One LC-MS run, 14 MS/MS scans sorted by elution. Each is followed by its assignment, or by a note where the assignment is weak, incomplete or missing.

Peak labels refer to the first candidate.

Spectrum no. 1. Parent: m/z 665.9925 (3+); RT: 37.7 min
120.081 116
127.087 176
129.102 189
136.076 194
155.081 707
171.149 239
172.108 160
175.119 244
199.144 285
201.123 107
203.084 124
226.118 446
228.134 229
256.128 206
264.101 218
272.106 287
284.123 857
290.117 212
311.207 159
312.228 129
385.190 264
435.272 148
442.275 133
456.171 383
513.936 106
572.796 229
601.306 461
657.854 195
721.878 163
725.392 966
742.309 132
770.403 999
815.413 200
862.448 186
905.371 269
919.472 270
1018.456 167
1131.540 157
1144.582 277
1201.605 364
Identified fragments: y1 +R 175.119; y4 +LGP 442.275; y7 +PGE 725.392; y8 +H 862.448; y9 +G 919.472; y11 +PQ 1144.582; y11²⁺ 572.796; y12 +G 1201.605; y12²⁺ 601.306; y15²⁺ +GAL 721.878; y16²⁺ +P 770.403; b5 456.171; int(PG-CO) 127.087; int(PG) 155.081; int(PQ) 226.118; int(PGE) 284.123
Putative IDs:
1) GDPGEPGALGPQGHPGELGPR picked at isotope +1 - 99%

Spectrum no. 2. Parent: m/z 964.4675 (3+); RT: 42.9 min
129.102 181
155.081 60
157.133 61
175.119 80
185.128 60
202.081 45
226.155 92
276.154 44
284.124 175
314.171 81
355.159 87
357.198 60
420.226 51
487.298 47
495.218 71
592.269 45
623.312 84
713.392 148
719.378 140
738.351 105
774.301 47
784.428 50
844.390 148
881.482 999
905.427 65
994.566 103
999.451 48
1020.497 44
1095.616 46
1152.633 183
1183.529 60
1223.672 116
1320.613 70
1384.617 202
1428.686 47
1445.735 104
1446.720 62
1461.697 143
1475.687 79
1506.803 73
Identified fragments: y1 +R 175.119; y5 487.298; y7 +PE 713.392; y7²⁺ 357.198; y8 +A 784.428; y9 +P 881.482; y10 +L 994.566; y11 +T 1095.616; y12 +G 1152.633; y13 +A 1223.672; y16 +PGE 1506.803; b2 +NS 202.081; b14 1384.617; b14-CH4SO 1320.613; int(PG) 155.081; int(PK) 226.155; int(PGE) 284.124; int(PGEA) 355.159
Putative IDs:
1) NSPSPKPM[Oxidation]GTAQGDPGEAGTLPAPEAAGIR picked at isotope +1 - 85%

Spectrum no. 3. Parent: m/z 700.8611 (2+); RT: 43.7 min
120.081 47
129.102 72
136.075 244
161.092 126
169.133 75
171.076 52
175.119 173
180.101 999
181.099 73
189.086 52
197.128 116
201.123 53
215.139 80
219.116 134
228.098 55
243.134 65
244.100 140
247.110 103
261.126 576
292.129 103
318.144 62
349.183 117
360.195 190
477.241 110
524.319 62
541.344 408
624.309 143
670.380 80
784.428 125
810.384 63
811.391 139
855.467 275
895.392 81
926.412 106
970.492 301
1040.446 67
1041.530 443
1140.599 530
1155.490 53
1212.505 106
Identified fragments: y1 +R 175.119; y5 541.344; y6 +E 670.380; y7 +N 784.428; y8 +A 855.467; y9 +N[Deamidated] 970.492; y10 +A 1041.530; y11 +V 1140.599; b2 +IM[Oxidation] 261.126; b3 +V 360.195; y5-NH3 524.319; y9-NH3²⁺ 477.241; b2-CH4SO 197.128; int(M[Oxidation]V-CO) 219.116; int(M[Oxidation]V) 247.110
Putative IDs:
1) IM[Oxidation]VAN[Deamidated]ANEPGVLR - 99%

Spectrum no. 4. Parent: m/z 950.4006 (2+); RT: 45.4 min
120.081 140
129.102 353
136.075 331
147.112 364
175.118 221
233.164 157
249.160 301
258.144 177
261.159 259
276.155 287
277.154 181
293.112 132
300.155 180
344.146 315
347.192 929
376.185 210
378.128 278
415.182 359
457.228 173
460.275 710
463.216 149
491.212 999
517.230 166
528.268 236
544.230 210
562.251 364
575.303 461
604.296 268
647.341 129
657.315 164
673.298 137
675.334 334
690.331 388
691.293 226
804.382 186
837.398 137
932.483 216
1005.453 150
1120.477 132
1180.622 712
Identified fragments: y1 +K 147.112; y9 1005.453; y10 +N[Deamidated] 1120.477; b2 +IY 277.154; y1-H2O 129.102; b4-H2O 517.230; a2 249.160; immonium Y 136.075
Putative IDs:
1) IYEEMNN[Deamidated]SSSAAEYYK - 65%

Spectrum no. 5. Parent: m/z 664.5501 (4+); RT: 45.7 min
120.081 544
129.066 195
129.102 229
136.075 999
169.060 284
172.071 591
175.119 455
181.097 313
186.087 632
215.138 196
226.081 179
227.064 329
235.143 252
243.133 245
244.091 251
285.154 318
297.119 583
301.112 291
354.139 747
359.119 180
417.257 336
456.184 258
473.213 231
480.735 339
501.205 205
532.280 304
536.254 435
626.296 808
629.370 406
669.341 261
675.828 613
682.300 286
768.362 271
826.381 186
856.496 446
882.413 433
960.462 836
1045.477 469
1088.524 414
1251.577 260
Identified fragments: y1 +R 175.119; y3 +NK 417.257; y4 +D 532.280; y5 +H 669.341; y8 +GSF 960.462; y8²⁺ 480.735; y9 +Q 1088.524; y10 +Y 1251.577; y10²⁺ 626.296; y11²⁺ +V 675.828; y13²⁺ +GQ 768.362; y9-NH3²⁺ 536.254; b2-H2O 169.060; b3-H2O 297.119; b4-H2O 354.139; b5-H2O 501.205; int(GQ) 186.087; int(LE-CO) 215.138; int(LE) 243.133; int(DQ) 244.091; int(GQV) 285.154; int(QDG) 301.112; int(DQD) 359.119; immonium F 120.081; immonium Y 136.075
Putative IDs:
1) EGQGFLEDQDGQVYQGSFHDNKR picked at isotope +1 - 90%

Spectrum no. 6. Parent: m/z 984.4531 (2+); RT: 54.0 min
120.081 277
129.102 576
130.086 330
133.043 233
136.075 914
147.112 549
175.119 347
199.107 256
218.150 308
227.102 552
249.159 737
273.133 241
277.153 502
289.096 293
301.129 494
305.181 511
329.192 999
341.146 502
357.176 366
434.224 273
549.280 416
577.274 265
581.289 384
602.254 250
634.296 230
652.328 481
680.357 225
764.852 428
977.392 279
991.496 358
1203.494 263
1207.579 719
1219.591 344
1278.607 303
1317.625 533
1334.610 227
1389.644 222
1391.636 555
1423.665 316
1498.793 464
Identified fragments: y1 +K 147.112; y2 +A 218.150; y3 +S 305.181; y4 +E 434.224; y5 +F 581.289; y6 +A 652.328; y9 +PEL 991.496; y11 +NN 1219.591; y12 +N[Deamidated] 1334.610; y13 +G 1391.636; y14²⁺ +H 764.852; b2 +YL 277.153; b4 +YH 577.274; b5 +G 634.296; b10 1203.494; b10²⁺ 602.254; y1-H2O 129.102; y1-NH3 130.086; a2 249.159; a4 549.280; int(PE-CO) 199.107; int(PE) 227.102; int(YH-CO) 273.133; int(YH) 301.129; int(NPE) 341.146; immonium F 120.081; immonium Y 136.075
Putative IDs:
1) YLYHGN[Deamidated]NNPELAFESAK - 85%
2) YLYHGNNN[Deamidated]PELAFESAK - 10%

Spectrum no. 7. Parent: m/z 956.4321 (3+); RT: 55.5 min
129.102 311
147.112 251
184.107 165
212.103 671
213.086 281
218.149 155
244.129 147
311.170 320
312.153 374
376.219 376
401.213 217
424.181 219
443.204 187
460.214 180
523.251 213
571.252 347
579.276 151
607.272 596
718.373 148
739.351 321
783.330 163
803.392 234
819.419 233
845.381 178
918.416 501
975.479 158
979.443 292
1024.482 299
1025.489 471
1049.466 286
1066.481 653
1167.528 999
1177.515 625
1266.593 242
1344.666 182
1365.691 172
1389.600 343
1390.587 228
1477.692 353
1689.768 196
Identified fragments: y1 +K 147.112; y2 +A 218.149; y4 +SA 376.219; y7 +ENV 718.373; y8 +T 819.419; y9 +C[Carbamidomethyl] 979.443; y10 +S 1066.481; y11 +T 1167.528; y12 +V 1266.593; y14 +PN 1477.692; y14²⁺ 739.351; y16 +PD 1689.768; b2 +KD 244.129; b5 +SEF 607.272; b7 +PV 803.392; b8 +D 918.416; b9 +M 1049.466; b10 +Q 1177.515; b12 +PD 1389.600; y1-H2O 129.102; a5 579.276; int(PN-CO) 184.107; int(PN) 212.103; int(PD) 213.086; int(PNV) 311.170; int(PVD) 312.153; int(PDPN) 424.181; int(PDPNV) 523.251; int(PVDMQ) 571.252
Putative IDs:
1) KDSEFPVDMQPDPNVTSC[Carbamidomethyl]TENVSAAK picked at isotope +1 - 99%

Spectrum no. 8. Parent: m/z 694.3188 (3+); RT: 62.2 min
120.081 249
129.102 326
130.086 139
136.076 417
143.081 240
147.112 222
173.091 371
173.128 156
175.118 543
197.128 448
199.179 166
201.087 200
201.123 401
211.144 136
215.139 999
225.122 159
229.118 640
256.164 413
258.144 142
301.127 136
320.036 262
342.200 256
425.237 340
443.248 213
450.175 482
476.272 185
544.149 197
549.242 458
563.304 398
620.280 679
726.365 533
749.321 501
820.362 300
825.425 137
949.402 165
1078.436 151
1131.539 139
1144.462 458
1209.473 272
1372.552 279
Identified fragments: y1 +R 175.118; y3 +C[Carbamidomethyl]D 450.175; y4 +V 549.242; y5 +A 620.280; y6 +E 749.321; y7 +A 820.362; y8 +E 949.402; y9 +E 1078.436; y10 +M 1209.473; y11 +Y 1372.552; b2 +AA 143.081; b3 +L 256.164; b10 1131.539; immonium Y 136.076
Putative IDs:
1) AALLTTHYMEEAEAVC[Carbamidomethyl]DR picked at isotope +1 - 99%

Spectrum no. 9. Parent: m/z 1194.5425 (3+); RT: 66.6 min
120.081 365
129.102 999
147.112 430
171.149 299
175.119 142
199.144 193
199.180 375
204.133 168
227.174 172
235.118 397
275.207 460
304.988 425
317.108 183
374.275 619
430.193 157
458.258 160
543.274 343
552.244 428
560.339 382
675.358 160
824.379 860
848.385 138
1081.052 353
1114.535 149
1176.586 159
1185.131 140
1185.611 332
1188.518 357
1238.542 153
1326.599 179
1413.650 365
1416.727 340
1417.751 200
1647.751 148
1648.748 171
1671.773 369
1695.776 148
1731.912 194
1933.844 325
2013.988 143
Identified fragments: y1 +K 147.112; y2 +G 204.133; y14 1326.599; y15 +S 1413.650; y17 +PH 1647.751; y17²⁺ 824.379; b2 +VV 199.144; b16 1933.844; y1-H2O 129.102; y24-H2O²⁺ 1238.542; a2 171.149; p-NH3³⁺ 1188.518; immonium F 120.081; y17 M+1 1648.748
Putative IDs:
1) VVIEEEMKEEMKEDVDPHSGADDVFSSSGSLGK picked at isotope +1 - 60%

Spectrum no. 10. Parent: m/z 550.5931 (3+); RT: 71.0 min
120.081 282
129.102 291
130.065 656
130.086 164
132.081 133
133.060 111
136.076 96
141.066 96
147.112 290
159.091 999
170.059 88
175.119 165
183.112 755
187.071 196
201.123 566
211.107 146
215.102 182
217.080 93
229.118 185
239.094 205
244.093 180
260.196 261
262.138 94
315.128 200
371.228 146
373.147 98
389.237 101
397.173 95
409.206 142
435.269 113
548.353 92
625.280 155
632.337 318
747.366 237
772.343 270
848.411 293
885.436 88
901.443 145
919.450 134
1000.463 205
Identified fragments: y1 +K 147.112; y2 +L 260.196; y3 +E 389.237; y5 +GW 632.337; y6 +D 747.366; y7 +T 848.411; y8 +A 919.450; b2 +EV 229.118; y1-H2O 129.102; y1-NH3 130.086; y3-H2O 371.228; y8-H2O 901.443; b2-H2O 211.107; b4-H2O 397.173; a2 201.123; int(AD) 187.071; int(TD) 217.080; int(DQ) 244.093; int(ADQ) 315.128; int(GWE) 373.147; immonium W 159.091
Putative IDs:
1) EVADQWATDGWELK picked at isotope +2 - 99%

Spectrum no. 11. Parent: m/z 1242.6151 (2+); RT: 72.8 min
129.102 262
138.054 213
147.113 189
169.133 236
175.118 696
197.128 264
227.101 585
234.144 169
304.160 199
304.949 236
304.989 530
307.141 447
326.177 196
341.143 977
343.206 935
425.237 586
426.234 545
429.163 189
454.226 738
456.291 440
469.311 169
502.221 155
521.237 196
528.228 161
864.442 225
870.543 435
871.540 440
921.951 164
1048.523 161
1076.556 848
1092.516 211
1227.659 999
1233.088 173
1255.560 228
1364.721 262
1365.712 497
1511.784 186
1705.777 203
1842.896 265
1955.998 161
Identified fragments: y1 +R 175.118; y3 +PA 343.206; y4 +L 456.291; y8 870.543; y12 1227.659; y13 +H 1364.721; y14 +F 1511.784; b4 429.163; b5 +V 528.228; b12 1255.560; y3-NH3 326.177; p-NH3²⁺ 1233.088; int(PVLD) 425.237; y8 M+1 871.540
Putative IDs:
1) DSEPVLDSGAFHGQGDTLSILPAR picked at isotope +2 - 90%

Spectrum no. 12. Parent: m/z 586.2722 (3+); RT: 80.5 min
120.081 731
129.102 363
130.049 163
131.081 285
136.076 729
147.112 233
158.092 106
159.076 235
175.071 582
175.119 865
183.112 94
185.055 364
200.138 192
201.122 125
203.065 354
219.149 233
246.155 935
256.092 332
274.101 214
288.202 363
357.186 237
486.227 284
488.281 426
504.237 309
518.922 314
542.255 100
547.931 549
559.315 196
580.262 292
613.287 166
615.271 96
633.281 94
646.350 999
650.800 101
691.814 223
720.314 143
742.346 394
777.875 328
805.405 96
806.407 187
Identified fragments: nothing assigned
Putative IDs: unidentified

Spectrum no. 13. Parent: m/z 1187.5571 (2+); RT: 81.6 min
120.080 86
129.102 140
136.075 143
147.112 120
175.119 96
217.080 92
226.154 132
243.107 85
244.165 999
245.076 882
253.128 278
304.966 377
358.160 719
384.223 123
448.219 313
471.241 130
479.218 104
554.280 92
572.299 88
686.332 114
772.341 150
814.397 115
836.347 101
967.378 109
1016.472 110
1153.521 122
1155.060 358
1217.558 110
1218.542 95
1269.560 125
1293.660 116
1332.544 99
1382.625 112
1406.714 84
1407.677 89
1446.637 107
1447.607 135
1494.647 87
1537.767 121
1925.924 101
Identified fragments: y1 +K 147.112; y2 +P 244.165; y4 +GM[Oxidation] 448.219; y8 836.347; y9 +M 967.378; y12 +DHL 1332.544; b2 +DE 245.076; b3 +L 358.160; b4 +L 471.241; b5 +T 572.299; b6 +N 686.332; b7 +Q 814.397; y1-H2O 129.102; y2-H2O 226.154; y4-CH4SO 384.223; y8-CH4SO 772.341; y10-CH4SO 1016.472; y11-CH4SO 1153.521; b5-H2O 554.280; a2 217.080; int(NQ) 243.107
Putative IDs:
1) DELLTNQLIDHLMGESDGM[Oxidation]PK picked at isotope +2 - 98%

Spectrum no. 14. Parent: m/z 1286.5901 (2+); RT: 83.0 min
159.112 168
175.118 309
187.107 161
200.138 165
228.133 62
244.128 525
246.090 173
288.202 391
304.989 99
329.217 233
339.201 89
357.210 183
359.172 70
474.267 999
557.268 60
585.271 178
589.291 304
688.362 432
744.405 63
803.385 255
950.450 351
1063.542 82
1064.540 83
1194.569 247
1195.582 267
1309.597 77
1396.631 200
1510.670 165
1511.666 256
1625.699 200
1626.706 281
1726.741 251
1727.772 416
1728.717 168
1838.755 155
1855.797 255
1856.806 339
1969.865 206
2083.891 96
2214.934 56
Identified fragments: y1 +R 175.118; y2 +L 288.202; y4 +GE 474.267; y5 +D 589.291; y6 +V 688.362; y7 +D 803.385; y8 +F 950.450; y9 +L 1063.542; y10 +M 1194.569; y11 +D 1309.597; y12 +S 1396.631; y13 +N[Deamidated] 1511.666; y14 +N 1625.699; y15 +T 1726.741; y16 +E 1855.797; b2 +SV 187.107; b3 +G 244.128; b4 +L 357.210; y16-NH3 1838.755; b4-H2O 339.201; b6-NH3 585.271; a2 159.112; a4 329.217; int(NL-CO) 200.138; int(NL) 228.133; int(MN) 246.090; int(LMN) 359.172; y9 M+1 1064.540; y10 M+1 1195.582; y14 M+1 1626.706; y16 M+1 1856.806
Putative IDs:
1) SVGLMNLETNN[Deamidated]SDMLFDVDGELR picked at isotope +2 - 50%
2) SVGLMNLETN[Deamidated]NSDMLFDVDGELR picked at isotope +2 - 40%

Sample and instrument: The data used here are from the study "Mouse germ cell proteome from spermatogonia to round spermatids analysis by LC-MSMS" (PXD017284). Sample organism: Mus musculus. Sample conditions: material: male germ cells; time: round spermatids; fraction: fraction 1. Digestion enzyme: trypsin. Acquisition: HCD on Q Exactive HF.